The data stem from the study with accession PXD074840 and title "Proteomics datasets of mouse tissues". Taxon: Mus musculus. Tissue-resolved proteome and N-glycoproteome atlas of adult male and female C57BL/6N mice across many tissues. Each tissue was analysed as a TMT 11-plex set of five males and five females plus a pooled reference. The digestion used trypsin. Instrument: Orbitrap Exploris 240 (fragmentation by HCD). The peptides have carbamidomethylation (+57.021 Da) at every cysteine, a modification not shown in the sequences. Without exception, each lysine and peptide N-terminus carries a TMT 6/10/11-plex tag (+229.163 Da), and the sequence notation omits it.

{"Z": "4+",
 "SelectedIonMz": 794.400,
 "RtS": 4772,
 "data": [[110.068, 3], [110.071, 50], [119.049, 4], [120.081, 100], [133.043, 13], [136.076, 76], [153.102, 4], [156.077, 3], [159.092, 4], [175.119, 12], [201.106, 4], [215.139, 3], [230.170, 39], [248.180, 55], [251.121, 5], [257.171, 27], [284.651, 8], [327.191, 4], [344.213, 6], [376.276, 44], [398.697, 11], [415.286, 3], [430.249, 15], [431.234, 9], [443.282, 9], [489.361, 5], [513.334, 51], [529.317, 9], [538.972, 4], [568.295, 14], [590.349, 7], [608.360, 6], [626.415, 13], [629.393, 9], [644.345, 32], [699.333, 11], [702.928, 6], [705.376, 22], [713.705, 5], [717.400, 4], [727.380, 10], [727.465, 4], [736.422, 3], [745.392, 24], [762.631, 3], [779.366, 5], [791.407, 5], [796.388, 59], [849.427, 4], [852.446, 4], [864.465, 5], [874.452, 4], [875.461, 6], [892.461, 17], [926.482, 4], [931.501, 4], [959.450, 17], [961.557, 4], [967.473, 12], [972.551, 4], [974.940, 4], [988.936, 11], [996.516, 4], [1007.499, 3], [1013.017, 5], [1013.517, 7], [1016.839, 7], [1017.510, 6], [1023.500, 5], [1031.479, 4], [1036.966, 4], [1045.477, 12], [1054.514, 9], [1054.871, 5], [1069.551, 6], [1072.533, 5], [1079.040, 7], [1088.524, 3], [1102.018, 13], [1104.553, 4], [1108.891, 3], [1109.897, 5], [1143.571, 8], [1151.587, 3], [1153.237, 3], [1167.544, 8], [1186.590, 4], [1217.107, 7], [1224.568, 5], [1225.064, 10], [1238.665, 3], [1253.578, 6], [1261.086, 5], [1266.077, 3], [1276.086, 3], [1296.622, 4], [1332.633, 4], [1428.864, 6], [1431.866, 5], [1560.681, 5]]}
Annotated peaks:
| m/z | ion |
|---|---|
| 376.276 | y(1) |
| 513.334 | y(2) |
| 257.171 | y(2)^2 |
| 626.415 | y(3) |
| 727.465 | y(4) |
| 972.551 | y(6) |
| 538.972 | y(11)^3 |
| 1104.553 | y(16)^2 |
| 344.213 | b(1) |
| 443.282 | b(2) |
| 590.349 | b(3) |
| 705.376 | b(4) |
| 852.446 | b(5) |
| 967.473 | b(6) |
| 1560.681 | b(11) |
| 988.936 | b(14)^2 |
| 1045.477 | b(15)^2 |
| 1102.018 | b(16)^2 |
| 1167.544 | b(17)^2 |
| 1224.568 | b(18)^2 |
| 1036.966 | b(15)-NH3^2 |
| 1266.077 | b(19)-H2O^2 |
| 415.286 | a(2) |
| 215.139 | TL internal |
| 110.071 | immonium H |
| 120.081 | immonium F |
| 136.076 | immonium Y |
| 230.170 | tag ion |
| 1225.064 | b(18)^2 isotope |
Best match: NVFDFDSYNNDMREILMNTLHK (99%)
PTMs: only the fixed ones
Calculated monoisotopic mass: 3173.5680 Da
Source protein: von Willebrand factor A domain-containing protein 8 (Vwa8, Q8CC88)
Observed mass: 3173.571 Da
Residues the ladder does not order: S7-D11, M12-E14